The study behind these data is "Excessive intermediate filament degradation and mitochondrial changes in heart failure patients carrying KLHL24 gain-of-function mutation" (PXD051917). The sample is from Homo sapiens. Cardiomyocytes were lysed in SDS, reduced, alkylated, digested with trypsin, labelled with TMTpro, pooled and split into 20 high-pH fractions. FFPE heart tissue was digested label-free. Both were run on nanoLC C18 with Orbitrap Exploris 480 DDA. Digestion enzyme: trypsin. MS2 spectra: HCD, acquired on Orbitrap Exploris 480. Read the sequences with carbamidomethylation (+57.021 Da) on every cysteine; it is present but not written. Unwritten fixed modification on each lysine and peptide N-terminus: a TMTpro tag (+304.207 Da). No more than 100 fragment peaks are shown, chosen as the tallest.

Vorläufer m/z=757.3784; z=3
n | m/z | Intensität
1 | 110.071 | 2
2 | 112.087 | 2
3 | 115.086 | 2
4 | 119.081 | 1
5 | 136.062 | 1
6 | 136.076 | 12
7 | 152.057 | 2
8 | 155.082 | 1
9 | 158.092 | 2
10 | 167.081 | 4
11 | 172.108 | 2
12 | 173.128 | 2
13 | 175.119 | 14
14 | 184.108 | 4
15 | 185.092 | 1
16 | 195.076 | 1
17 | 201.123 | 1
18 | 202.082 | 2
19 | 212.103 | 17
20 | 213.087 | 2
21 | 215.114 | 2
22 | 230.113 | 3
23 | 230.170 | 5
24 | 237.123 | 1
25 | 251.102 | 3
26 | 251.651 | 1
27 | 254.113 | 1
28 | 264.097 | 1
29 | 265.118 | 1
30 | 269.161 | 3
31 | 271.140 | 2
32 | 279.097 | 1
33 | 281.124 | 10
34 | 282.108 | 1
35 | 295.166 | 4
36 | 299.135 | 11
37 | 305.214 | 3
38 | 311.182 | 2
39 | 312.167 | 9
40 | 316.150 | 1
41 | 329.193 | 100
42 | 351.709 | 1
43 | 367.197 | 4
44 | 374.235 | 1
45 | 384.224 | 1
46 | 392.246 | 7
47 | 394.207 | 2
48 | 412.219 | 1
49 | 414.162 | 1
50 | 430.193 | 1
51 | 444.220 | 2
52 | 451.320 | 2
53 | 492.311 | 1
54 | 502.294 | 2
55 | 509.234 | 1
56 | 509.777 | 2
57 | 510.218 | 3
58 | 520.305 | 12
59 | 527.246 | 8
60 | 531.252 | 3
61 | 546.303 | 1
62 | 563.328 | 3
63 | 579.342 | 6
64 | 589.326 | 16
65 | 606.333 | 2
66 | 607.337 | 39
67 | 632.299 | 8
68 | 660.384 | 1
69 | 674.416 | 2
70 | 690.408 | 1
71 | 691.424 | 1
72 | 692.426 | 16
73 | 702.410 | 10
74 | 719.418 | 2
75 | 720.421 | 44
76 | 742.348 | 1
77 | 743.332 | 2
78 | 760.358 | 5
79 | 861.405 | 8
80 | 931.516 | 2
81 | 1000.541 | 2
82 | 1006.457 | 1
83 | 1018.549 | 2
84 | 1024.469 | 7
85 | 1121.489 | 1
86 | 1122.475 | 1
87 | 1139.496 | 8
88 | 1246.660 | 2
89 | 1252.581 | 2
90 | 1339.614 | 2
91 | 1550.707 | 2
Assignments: 112.087 = imm. R-NH3 | 136.076 = imm. Y | 155.082 = int. PG | 158.092 = y1-NH3 | 173.128 = int. SL-CO | 175.119 = y1 | 184.108 = int. PN-CO | 185.092 = int. DP-CO | 201.123 = int. SL | 202.082 = int. NS | 212.103 = int. PN | 213.087 = int. DP | 215.114 = y2-NH3 | 230.113 = int. TQ | 237.123 = int. YT-CO | 251.102 = int. DY-CO | 265.118 = int. YT | 279.097 = int. DY | 281.124 = int. PNS-H2O | 299.135 = int. PNS | 305.214 = cleaved tag | 311.182 = y3-H2O | 312.167 = y3-NH3 | 316.150 = int. SLD | 329.193 = y3 | 392.246 = b1 | 412.219 = int. SLPN | 430.193 = int. NSLD | 444.220 = y4 | 492.311 = a2 | 502.294 = b2-H2O | 520.305 = b2 | 527.246 = int. PNSLD | 531.252 = y5 | 579.342 = a3 | 589.326 = b3-H2O | 607.337 = b3 | 632.299 = y6 | 692.426 = a4 | 702.410 = b4-H2O | 720.421 = b4 | 742.348 = y7-H2O | 743.332 = y7-NH3 | 760.358 = y7 | 861.405 = y8 | 931.516 = b6 | 1000.541 = b7-H2O | 1006.457 = y9-H2O | 1018.549 = b7 | 1024.469 = y9 | 1121.489 = y10-H2O | 1122.475 = y10-NH3 | 1139.496 = y10 | 1246.660 = b9 | 1252.581 = y11 | 1339.614 = y12 | 1550.707 = y14
What it could be: {"SQSLPNSLDYTQTSDPGR": "almost certain"}
Modifications: only the fixed ones
Molecular formula: C89[13C]7H153N25[15N]2O36
Theoretical neutral mass: 2269.1147 Da
Mass error: -0.6 ppm
Matched intensity: 87%
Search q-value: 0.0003
From protein: Regulator of microtubule dynamics protein 3 (RMDN3, Q96TC7)
Species: Homo sapiens
Measured neutral mass: 2269.113 Da
Residues the ladder does not order: P5-N6, P16-G17